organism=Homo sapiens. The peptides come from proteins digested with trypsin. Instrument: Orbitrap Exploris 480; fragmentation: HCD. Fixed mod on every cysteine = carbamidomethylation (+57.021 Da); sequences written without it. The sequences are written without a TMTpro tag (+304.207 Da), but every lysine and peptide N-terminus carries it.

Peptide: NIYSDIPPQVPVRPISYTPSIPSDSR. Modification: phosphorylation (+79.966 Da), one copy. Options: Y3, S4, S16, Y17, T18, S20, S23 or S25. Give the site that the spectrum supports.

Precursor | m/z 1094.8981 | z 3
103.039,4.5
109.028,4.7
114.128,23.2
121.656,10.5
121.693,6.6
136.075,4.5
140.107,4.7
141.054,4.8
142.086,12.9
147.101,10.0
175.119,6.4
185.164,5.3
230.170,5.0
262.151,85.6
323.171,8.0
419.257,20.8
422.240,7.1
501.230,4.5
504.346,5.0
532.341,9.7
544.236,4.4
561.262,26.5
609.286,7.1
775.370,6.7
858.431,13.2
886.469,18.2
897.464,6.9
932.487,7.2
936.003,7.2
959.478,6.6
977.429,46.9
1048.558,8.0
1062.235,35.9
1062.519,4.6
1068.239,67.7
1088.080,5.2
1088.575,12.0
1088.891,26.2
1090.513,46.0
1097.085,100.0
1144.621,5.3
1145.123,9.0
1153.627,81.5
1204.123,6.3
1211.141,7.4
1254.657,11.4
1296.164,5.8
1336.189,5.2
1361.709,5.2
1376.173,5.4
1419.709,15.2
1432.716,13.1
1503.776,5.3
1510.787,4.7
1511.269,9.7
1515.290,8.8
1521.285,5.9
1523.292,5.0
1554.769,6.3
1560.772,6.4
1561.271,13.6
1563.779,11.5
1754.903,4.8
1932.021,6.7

b(3) at 775.370 and y(23)++ at 1254.657: consistent with Y3, not with S4. Ion(s) b(5) at 977.429, y(20)++ at 1097.085 and y(21)++ at 1153.627: match for Y3, no match for S16. Fits Y3, not Y17: b(5) at 977.429, y(20)++ at 1097.085 and y(21)++ at 1153.627. The site turns out to be Y3: NIY[Phospho]SDIPPQVPVRPISYTPSIPSDSR.

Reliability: confident
Explained peaks: 136.075 -> imm(Y); 175.119 -> y(1); 262.151 -> y(2); 323.171 -> int PPQ; 419.257 -> b(1); 422.240 -> int PPQV; 504.346 -> a(2); 532.341 -> b(2); 544.236 -> y(5)-NH3; 561.262 -> y(5); 775.370 -> b(3); 858.431 -> y(8); 886.469 -> y(16)++; 932.487 -> b(13)++; 936.003 -> y(17)++; 959.478 -> y(9); 977.429 -> b(5); 1048.558 -> y(19)++; 1062.235 -> p-H3PO4+++; 1062.519 -> a(6); 1088.080 -> y(20)-H2O++; 1088.575 -> y(20)-NH3++; 1088.891 -> p-H2O+++; 1090.513 -> b(6); 1097.085 -> y(20)++; 1144.621 -> y(21)-H2O++; 1145.123 -> y(21)-NH3++; 1153.627 -> y(21)++; 1204.123 -> b(18)-H2O++; 1211.141 -> y(22)++; 1254.657 -> y(23)++; 1296.164 -> b(20)-H2O++; 1361.709 -> b(21)++; 1376.173 -> y(24)++; 1419.709 -> y(13); 1432.716 -> y(25)++; 1511.269 -> b(24)++; 1554.769 -> b(25)++; 1754.903 -> y(16)-NH3